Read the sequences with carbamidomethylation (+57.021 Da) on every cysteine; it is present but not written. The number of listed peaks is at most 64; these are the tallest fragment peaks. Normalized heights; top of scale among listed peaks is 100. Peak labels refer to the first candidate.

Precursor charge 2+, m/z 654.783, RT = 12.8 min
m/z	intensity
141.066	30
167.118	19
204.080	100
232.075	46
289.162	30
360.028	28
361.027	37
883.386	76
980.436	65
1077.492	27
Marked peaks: 204.080 = a2; 232.075 = b2; 289.162 = y3; 883.386 = y8; 980.436 = y9; 1077.492 = y10
Suggested sequence: CAPPPAHCEGGR
Reliability: strong, 90%
Modifications: only the fixed ones | Theoretical neutral mass: 1307.5499 Da | Cleavages seen: 4 of 11 | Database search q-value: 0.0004 | Protein's organism: Equus caballus

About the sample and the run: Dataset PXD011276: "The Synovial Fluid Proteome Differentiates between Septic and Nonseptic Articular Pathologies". The sample was prepared from Equus caballus. Sample details: material: synovial fluid; health: osteoarthritis; extract: ProteoMiner low-abundance protein enrichment, on-bead tryptic digest. Digest: trypsin. The peptides were measured on Q Exactive.